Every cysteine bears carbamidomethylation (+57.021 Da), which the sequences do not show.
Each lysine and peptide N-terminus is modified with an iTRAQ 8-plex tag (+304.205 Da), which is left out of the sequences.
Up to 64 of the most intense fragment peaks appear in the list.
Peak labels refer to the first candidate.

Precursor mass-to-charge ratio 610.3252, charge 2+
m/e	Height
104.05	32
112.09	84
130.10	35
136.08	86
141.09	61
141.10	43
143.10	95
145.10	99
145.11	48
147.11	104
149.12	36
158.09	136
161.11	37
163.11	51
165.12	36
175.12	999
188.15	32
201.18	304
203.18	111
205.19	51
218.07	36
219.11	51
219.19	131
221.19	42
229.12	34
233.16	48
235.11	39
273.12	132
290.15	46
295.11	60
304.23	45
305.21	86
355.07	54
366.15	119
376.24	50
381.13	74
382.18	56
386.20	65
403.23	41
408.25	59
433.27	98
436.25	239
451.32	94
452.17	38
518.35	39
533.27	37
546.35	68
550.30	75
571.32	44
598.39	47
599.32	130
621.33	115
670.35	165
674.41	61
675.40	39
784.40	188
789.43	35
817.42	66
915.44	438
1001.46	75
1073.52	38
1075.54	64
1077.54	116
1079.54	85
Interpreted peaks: 175.12 y_1 +R | 290.15 y_2 +D | 403.23 y_3 +L | 550.30 y_4 +F | 621.33 y_5 +A | 784.40 y_6 +Y | 436.25 b_1 +M | 599.32 b_2 +Y | 670.35 b_3 +A | 817.42 b_4 +F | 158.09 y_1-NH3 | 273.12 y_2-NH3 | 386.20 y_3-NH3 | 533.27 y_4-NH3 | 408.25 a_1 | 571.32 a_2 | 789.43 a_4 | 219.11 int AF | 229.12 int LD | 235.11 int YA | 382.18 int YAF | 104.05 imm M | 112.09 imm R-NH3 | 136.08 imm Y | 305.21 cleaved tag
Peptide call: MYAFLDR
Confidence: very high
PTMs: only the fixed ones; Calculated mass: 1218.6374 Da; Matched intensity: 50%; Source protein: Large ribosomal subunit protein uL5 (rplE, B0JHZ1); Residues: 97-103; Precursor neutral mass: 1218.636 Da

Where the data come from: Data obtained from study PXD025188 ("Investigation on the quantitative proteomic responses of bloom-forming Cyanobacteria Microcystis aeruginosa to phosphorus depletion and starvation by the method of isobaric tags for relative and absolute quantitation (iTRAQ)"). The specimen is from Microcystis aeruginosa. Conditions of this sample: strain: FACHB-905; material: cells; medium: BG-11 with varied phosphorus; time: 7 days; mixed conditions: phosphorus 5.4 mg/L (2 replicates), 0.054 mg/L (3 replicates), 0 mg/L (3 replicates); fraction: SCX fraction 6. The sample was digested using trypsin. The instrument was Q Exactive HF, and the fragmentation method was HCD.